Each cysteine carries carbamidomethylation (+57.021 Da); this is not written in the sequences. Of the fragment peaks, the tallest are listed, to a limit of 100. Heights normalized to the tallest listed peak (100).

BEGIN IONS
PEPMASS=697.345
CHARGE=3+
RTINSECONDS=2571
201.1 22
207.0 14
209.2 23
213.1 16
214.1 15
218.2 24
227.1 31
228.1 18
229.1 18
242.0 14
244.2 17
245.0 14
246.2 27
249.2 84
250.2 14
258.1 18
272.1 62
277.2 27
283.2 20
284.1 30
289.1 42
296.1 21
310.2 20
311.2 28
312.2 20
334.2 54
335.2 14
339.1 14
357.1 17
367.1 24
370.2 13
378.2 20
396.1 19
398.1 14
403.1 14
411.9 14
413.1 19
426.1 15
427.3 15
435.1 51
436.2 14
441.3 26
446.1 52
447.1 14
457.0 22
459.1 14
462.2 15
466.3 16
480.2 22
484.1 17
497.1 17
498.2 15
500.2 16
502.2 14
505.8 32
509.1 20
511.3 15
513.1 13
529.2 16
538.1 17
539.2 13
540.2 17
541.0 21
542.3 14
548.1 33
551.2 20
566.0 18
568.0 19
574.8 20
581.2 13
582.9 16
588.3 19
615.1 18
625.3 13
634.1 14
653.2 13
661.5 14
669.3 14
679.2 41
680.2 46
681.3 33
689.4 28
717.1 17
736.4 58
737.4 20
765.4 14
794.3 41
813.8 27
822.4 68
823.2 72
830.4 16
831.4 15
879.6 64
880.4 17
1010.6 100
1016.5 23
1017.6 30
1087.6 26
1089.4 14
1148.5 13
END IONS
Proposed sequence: VAYIGDGNNVAHSLMIGCAK
How sure: 99%
Next best: -
Elemental formula: C89H144N26O28S2; Theoretical neutral mass: 2089.0085 Da; Explained intensity: 19%; Cleavages seen: 11 of 19; Protein's organism: Bacillus subtilis; Precursor neutral mass: 2089.013 Da; Stretches of unproven order: V1-Y3, G7-V10, H12-L14, A19-K20
Explained peaks: y16(2+) at 822.4, y14(2+) at 736.4, b3 at 334.2, y4 at 435.1, y6 at 679.2, y15(2+) at 794.3, y5 at 548.1, y10 at 1087.6, y2 at 218.2, y9 at 1016.5, y3 at 378.2, y4+i at 436.2, b10(2+) at 502.2

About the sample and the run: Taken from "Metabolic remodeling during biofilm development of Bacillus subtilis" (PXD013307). The specimen is from Bacillus subtilis subsp. subtilis NCIB 3610 = ATCC 6051 = DSM 10. Experimental condition: strain: NCIB 3610; material: pellicle biofilm cells; time: 28 h. The enzyme used for digestion was trypsin. Fragmentation by HCD. Expect fragment mass errors of up to 0.5 m/z.